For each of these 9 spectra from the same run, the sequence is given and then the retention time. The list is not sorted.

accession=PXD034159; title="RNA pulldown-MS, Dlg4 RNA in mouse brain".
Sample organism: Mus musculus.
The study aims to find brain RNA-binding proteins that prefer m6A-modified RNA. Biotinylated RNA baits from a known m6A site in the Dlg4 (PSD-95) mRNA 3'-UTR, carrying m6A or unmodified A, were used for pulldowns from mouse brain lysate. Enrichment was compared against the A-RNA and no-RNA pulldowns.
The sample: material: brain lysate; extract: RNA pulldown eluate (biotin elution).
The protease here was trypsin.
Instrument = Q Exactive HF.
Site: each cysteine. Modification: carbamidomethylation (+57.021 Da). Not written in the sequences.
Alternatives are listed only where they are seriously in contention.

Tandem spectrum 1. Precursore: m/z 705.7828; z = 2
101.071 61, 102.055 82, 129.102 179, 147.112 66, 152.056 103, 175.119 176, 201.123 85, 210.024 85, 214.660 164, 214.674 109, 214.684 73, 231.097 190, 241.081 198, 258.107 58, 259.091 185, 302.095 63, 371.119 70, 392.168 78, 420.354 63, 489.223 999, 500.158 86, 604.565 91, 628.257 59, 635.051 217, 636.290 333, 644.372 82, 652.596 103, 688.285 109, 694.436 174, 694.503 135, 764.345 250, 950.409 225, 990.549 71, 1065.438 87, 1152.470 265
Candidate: EESDGEQFPGCR 99%
Labelled peaks: 175.119 (y1+) | 392.168 (y3+) | 489.223 (y4+) | 636.290 (y5+) | 764.345 (y6+) | 950.409 (y8+) | 1065.438 (y9+) | 1152.470 (y10+) | 259.091 (b2+) | 241.081 (b2-H2O+) | 500.158 (b5-H2O+) | 102.055 (a1+) | 231.097 (a2+) | 258.107 (int EQ) | 302.095 (int DGE) | 101.071 (Q immonium)
tR = 30.9 min

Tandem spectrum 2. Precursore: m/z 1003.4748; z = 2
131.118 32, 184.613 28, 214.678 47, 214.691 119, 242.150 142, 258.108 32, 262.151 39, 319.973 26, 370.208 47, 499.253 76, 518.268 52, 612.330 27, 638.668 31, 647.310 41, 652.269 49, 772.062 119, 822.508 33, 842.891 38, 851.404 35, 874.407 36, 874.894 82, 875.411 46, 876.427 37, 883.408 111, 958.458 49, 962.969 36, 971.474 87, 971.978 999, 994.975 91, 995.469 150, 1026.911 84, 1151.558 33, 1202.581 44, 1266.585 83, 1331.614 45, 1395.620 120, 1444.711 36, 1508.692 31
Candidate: LQQELEDKM[+15.9949]EVEQQSR 99%
Labelled peaks: 262.151 (y2+) | 518.268 (y4+) | 647.310 (y5+) | 242.150 (b2+) | 370.208 (b3+) | 499.253 (b4+) | 612.330 (b5+) | 958.458 (y8-CH4SO+) | 971.474 (parent-CH4SO++)
tR = 29.8 min

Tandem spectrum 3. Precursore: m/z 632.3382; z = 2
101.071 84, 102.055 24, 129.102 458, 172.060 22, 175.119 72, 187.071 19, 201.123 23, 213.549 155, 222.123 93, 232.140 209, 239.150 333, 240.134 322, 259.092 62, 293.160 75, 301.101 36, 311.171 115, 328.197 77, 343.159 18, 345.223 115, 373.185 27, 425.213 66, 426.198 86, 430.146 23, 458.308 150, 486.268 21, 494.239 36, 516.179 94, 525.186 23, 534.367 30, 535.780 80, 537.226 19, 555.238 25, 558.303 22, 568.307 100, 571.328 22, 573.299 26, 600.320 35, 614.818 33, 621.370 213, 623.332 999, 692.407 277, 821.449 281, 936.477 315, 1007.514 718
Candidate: QKADEAYLIGR 99%
Labelled peaks: 175.119 (y1+) | 232.140 (y2+) | 345.223 (y3+) | 458.308 (y4+) | 621.370 (y5+) | 692.407 (y6+) | 821.449 (y7+) | 936.477 (y8+) | 1007.514 (y9+) | 568.307 (y10++) | 328.197 (b3+) | 239.150 (b2-H2O+) | 240.134 (b2-NH3+) | 311.171 (b3-NH3+) | 425.213 (b4-H2O+) | 426.198 (b4-NH3+) | 555.238 (b5-NH3+) | 101.071 (a1+) | 623.332 (parent-H2O++) | 187.071 (int AD) | 102.055 (E immonium)
tR = 38.0 min

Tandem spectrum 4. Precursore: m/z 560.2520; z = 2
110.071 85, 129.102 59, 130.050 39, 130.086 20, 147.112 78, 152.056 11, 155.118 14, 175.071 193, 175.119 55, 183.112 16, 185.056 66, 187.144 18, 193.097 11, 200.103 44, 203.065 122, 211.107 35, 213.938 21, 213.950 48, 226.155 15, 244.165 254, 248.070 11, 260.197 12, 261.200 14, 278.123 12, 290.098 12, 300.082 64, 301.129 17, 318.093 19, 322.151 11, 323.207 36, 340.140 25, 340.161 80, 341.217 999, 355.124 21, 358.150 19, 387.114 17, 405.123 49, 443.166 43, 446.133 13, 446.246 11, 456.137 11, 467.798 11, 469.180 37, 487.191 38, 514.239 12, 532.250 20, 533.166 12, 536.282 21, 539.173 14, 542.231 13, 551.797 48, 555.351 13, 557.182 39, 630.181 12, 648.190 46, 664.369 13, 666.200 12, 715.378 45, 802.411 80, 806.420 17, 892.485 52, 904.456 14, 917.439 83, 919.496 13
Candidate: DSDSCTIPPK 99%
Labelled peaks: 147.112 (y1+) | 244.165 (y2+) | 341.217 (y3+) | 555.351 (y5+) | 715.378 (y6+) | 802.411 (y7+) | 917.439 (y8+) | 203.065 (b2+) | 318.093 (b3+) | 405.123 (b4+) | 666.200 (b6+) | 129.102 (y1-H2O+) | 130.086 (y1-NH3+) | 226.155 (y2-H2O+) | 323.207 (y3-H2O+) | 185.056 (b2-H2O+) | 300.082 (b3-H2O+) | 387.114 (b4-H2O+) | 648.190 (b6-H2O+) | 175.071 (a2+) | 290.098 (a3+) | 248.070 (int SC)
tR = 25.2 min

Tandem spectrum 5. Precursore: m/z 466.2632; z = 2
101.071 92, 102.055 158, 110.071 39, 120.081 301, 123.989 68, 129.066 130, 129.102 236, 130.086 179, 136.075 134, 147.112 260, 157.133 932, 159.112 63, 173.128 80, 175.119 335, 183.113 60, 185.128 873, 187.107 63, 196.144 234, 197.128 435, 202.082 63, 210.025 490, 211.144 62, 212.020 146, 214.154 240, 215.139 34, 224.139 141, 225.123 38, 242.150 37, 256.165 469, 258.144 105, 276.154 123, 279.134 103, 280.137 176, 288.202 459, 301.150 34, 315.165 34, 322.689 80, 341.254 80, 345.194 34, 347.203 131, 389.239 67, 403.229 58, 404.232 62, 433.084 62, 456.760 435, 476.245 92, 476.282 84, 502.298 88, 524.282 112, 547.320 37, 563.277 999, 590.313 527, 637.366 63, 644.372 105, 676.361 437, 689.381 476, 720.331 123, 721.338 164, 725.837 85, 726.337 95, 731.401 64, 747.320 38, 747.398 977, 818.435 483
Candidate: LAAISEATR 99%
Labelled peaks: 175.119 (y1+) | 347.203 (y3+) | 476.245 (y4+) | 563.277 (y5+) | 676.361 (y6+) | 747.398 (y7+) | 818.435 (y8+) | 185.128 (b2+) | 256.165 (b3+) | 157.133 (a2+) | 102.055 (E immonium)
tR = 33.5 min

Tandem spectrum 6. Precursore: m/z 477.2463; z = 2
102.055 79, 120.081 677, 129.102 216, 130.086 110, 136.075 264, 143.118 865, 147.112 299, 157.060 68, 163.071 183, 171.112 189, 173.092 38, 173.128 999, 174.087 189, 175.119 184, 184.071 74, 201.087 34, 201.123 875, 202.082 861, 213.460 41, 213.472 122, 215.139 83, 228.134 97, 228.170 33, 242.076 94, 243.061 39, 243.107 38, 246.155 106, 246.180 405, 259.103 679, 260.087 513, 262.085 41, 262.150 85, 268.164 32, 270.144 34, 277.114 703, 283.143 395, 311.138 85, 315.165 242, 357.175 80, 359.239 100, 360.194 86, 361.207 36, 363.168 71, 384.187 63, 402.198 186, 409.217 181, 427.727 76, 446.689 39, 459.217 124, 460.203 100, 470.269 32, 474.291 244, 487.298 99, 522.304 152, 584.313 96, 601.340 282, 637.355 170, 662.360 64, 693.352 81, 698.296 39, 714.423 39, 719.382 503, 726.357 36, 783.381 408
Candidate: GLGGM[+15.9949]LFSR 99%
Labelled peaks: 175.119 (y1+) | 262.150 (y2+) | 409.217 (y3+) | 522.304 (y4+) | 726.357 (y6+) | 783.381 (y7+) | 171.112 (b2+) | 228.134 (b3+) | 662.360 (y6-CH4SO+) | 719.382 (y7-CH4SO+) | 143.118 (a2+) | 262.085 (int GGM[+15.9949]) | 120.081 (F immonium)
tR = 52.9 min

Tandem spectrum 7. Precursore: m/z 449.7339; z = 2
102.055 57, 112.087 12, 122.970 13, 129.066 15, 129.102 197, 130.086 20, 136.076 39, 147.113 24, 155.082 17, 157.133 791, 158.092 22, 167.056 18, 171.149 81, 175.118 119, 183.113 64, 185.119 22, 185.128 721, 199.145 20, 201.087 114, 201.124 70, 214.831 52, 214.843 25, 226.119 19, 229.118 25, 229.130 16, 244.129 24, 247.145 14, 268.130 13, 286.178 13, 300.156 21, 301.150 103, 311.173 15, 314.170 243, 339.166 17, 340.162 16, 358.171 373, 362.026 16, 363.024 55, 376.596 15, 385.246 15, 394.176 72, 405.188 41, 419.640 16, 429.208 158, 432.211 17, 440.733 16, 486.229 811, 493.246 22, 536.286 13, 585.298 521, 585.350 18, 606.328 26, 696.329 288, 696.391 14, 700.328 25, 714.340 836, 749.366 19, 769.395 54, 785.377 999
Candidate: IAEEPSPR 98%
Labelled peaks: 175.118 (y1+) | 585.298 (y5+) | 714.340 (y6+) | 785.377 (y7+) | 185.128 (b2+) | 314.170 (b3+) | 158.092 (y1-NH3+) | 696.329 (y6-H2O+) | 157.133 (a2+) | 286.178 (a3+) | 440.733 (parent-H2O++) | 201.087 (int AE) | 102.055 (E immonium) | 112.087 (R-NH3 immonium)
tR = 23.8 min

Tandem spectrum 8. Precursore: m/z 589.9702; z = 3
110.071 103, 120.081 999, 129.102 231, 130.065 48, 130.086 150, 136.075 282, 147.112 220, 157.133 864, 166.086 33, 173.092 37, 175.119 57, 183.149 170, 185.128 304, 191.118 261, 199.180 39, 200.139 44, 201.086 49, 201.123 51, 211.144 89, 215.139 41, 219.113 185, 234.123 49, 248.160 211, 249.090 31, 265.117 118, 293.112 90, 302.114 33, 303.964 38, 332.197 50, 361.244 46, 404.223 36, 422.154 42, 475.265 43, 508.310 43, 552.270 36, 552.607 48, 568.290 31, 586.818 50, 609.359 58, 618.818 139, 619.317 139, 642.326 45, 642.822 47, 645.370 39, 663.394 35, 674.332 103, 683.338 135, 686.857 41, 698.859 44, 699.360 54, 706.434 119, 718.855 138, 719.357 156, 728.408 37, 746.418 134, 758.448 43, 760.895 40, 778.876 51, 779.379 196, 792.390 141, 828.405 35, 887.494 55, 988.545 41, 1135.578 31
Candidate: ALFAETM[+15.9949]ELHTFLTK 99%
Labelled peaks: 147.112 (y1+) | 248.160 (y2+) | 361.244 (y3+) | 508.310 (y4+) | 609.359 (y5+) | 746.418 (y6+) | 988.545 (y8+) | 1135.578 (y9+) | 568.290 (y9++) | 618.818 (y10++) | 683.338 (y11++) | 718.855 (y12++) | 792.390 (y13++) | 185.128 (b2+) | 332.197 (b3+) | 129.102 (y1-H2O+) | 130.086 (y1-NH3+) | 728.408 (y6-H2O+) | 586.818 (y10-CH4SO++) | 674.332 (y11-H2O++) | 686.857 (y12-CH4SO++) | 157.133 (a2+) | 173.092 (int AE-CO) | 191.118 (int FA-CO) | 201.086 (int AE) | 215.139 (int LT) | 219.113 (int FA) | 249.090 (int TM[+15.9949]) | 110.071 (H immonium) | 120.081 (F immonium) | 619.317 (y10++ isotope) | 719.357 (y12++ isotope)
tR = 75.3 min

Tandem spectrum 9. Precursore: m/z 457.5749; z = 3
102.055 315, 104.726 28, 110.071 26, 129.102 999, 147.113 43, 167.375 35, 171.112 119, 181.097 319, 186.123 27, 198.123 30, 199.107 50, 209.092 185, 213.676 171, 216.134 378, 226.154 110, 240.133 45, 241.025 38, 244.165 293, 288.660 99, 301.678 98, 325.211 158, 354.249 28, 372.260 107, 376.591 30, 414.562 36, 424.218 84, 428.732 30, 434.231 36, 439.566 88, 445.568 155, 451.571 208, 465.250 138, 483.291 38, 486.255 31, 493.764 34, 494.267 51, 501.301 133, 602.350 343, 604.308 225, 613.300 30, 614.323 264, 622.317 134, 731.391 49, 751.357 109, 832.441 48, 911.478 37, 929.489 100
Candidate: EPSKPTETEKPK 99%
Labelled peaks: 147.113 (y1+) | 244.165 (y2+) | 372.260 (y3+) | 501.301 (y4+) | 602.350 (y5+) | 301.678 (y5++) | 731.391 (y6+) | 832.441 (y7+) | 929.489 (y8+) | 465.250 (y8++) | 414.562 (y11+++) | 129.102 (y1-H2O+) | 226.154 (y2-H2O+) | 354.249 (y3-H2O+) | 483.291 (y4-H2O+) | 911.478 (y8-H2O+) | 209.092 (b2-H2O+) | 424.218 (b4-H2O+) | 622.317 (b6-H2O+) | 751.357 (b7-H2O+) | 102.055 (a1+) | 199.107 (a2+) | 451.571 (parent-H2O+++) | 198.123 (int SK-H2O) | 216.134 (int SK)
tR = 18.3 min